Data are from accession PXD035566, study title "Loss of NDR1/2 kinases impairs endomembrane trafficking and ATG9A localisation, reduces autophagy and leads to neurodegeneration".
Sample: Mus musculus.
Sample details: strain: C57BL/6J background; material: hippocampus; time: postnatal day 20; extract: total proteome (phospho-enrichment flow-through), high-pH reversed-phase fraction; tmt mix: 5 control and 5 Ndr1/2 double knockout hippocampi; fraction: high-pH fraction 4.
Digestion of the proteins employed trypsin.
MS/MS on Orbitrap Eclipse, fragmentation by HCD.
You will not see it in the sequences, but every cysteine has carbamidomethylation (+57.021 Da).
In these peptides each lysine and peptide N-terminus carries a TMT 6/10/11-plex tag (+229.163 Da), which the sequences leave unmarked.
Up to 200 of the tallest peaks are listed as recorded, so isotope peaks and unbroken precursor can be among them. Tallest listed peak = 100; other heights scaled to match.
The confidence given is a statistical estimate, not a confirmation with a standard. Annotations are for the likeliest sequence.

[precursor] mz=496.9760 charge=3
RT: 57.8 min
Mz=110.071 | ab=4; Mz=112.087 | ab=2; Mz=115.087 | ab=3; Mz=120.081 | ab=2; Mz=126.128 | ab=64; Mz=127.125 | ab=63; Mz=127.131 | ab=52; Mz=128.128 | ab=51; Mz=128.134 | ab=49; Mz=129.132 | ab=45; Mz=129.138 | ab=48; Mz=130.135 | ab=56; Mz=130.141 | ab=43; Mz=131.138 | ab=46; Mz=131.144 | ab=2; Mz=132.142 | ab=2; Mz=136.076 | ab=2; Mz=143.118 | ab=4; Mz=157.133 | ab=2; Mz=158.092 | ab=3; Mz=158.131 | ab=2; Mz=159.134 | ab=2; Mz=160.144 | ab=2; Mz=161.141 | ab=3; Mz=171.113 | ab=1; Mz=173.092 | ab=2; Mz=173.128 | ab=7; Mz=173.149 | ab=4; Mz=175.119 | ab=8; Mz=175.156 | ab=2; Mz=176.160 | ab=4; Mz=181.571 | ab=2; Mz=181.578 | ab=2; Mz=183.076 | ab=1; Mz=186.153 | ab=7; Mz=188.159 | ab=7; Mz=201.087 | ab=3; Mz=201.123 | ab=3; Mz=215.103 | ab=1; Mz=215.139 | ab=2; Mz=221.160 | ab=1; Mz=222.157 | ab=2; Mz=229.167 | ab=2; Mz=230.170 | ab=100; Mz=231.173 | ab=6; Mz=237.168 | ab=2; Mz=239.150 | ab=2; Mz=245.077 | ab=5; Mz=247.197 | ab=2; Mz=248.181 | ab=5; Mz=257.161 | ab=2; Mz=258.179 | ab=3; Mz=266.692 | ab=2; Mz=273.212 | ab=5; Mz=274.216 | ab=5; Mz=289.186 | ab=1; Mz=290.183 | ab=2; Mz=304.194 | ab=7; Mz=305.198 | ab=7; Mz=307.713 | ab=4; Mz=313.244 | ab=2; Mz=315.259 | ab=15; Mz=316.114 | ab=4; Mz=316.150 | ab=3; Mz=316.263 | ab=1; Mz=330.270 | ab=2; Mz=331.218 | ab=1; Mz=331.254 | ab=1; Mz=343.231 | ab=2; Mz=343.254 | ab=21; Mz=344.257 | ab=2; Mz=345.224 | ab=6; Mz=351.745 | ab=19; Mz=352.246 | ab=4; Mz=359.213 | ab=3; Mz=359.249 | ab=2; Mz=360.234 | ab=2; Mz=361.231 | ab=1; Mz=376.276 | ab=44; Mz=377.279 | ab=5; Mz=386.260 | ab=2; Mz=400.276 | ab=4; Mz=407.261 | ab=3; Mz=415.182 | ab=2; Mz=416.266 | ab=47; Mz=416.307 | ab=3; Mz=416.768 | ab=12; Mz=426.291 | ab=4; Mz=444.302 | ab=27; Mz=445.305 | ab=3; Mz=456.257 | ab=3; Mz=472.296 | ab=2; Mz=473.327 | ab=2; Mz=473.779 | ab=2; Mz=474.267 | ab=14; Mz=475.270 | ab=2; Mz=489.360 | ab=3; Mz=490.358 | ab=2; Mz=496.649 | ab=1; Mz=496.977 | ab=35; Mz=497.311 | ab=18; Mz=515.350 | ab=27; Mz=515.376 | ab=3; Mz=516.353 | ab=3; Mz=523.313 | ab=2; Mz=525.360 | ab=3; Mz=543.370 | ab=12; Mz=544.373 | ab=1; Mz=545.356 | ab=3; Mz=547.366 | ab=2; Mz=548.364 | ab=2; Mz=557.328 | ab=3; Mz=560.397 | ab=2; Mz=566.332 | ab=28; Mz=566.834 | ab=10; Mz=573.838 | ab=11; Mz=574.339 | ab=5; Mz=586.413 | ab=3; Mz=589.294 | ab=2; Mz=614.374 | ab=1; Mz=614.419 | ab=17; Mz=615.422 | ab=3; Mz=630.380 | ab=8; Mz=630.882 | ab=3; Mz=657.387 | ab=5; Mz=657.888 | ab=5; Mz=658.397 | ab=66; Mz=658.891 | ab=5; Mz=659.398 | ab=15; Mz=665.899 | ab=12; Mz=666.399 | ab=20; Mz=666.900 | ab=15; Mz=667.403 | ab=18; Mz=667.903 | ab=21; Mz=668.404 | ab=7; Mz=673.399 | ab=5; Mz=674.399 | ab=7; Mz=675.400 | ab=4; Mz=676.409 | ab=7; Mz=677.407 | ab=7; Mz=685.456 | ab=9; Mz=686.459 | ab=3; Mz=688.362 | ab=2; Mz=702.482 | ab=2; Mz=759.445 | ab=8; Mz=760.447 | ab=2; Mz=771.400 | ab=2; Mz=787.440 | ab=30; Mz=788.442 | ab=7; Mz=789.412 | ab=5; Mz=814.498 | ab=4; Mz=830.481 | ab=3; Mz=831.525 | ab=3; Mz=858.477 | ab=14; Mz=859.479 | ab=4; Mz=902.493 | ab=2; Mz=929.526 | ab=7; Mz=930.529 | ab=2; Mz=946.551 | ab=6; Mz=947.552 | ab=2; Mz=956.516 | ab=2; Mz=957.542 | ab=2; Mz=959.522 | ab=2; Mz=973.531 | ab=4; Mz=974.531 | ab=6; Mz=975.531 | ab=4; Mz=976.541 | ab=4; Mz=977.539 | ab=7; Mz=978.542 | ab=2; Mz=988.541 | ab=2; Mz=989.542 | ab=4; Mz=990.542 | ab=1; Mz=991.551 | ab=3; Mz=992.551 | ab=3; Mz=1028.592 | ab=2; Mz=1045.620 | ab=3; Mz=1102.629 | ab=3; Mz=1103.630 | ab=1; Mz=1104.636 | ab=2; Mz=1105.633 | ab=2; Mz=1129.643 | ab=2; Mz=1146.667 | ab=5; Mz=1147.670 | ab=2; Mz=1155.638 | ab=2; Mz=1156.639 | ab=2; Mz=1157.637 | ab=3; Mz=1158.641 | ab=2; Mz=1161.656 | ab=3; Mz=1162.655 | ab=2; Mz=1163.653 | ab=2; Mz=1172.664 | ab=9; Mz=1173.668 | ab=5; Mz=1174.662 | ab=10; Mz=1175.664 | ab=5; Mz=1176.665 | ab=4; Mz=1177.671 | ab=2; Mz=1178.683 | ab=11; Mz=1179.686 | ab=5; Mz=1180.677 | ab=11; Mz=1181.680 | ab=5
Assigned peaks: immonium R-NH3 (112.087); reporter (126.128); reporter (127.125); reporter (127.131); reporter (128.128); reporter (128.134); reporter (129.132); reporter (129.138); reporter (130.135); reporter (130.141); reporter (131.138); reporter (131.144); reporter isotope (132.142); internal AV-CO (143.118); internal AV (171.113); internal EA-CO (173.092); internal TV-CO (173.128); internal EA-H2O (183.076); internal EA (201.087); internal TV (201.123); internal VD (215.103); intact tag (230.170); intact tag isotope (231.173); internal DE (245.077); y2-NH3++ (258.179); y2++ (266.692); y3-NH3++ (307.713); a1 (315.259); internal DEA (316.114); internal TVD (316.150); a1 isotope (316.263); y4-NH3++ (343.231); b1 (343.254); b1 isotope (344.257); y4++ (351.745); y4++ isotope (352.246); y1-NH3 (359.249); y1 (376.276); y1 isotope (377.279); y5-H2O++ (407.261); internal VDEA (415.182); y5++ (416.266); a2 (416.307); y5++ isotope (416.768); b2-H2O (426.291); b2 (444.302); b2 isotope (445.305); internal EAVR (456.257); y6++ (473.779); p+++ (496.977); p+++ isotope (497.311); y2-NH3 (515.350); a3 (515.376); y2-NH3 isotope (516.353); y7++ (523.313); b3-H2O (525.360); b3 (543.370); b3 isotope (544.373); b8++ (557.328); y8++ (573.838); y8++ isotope (574.339); y3-NH3 (614.419); y3-NH3 isotope (615.422); b4 (658.397); b4 isotope (659.398); y4-NH3 (685.456); y4-NH3 isotope (686.459); y4 (702.482); a5 (759.445); a5 isotope (760.447); b5 (787.440); b5 isotope (788.442); y5-NH3 (814.498); a6 (830.481); y5 (831.525); b6 (858.477); b6 isotope (859.479); y6-NH3 (929.526); y6-NH3 isotope (930.529); y6 (946.551); y6 isotope (947.552); b7 (957.542); y7-NH3 (1028.592); y7 (1045.620); y8-NH3 (1129.643); y8 (1146.667); y8 isotope (1147.670)
Ranking: {"LTVDEAVRK": "99%"}
Mods: only the fixed ones | Molecular formula: C60[13C]8H119N15[15N]2O19 | Mass error: -1.0 ppm | Backbone bonds with an ion: 8 of 8 | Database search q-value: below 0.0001 | Protein match: Plectin (Plec, Q9QXS1) | Species: Mus musculus | Observed mass: 1487.906 Da | Order not shown by the fragments: none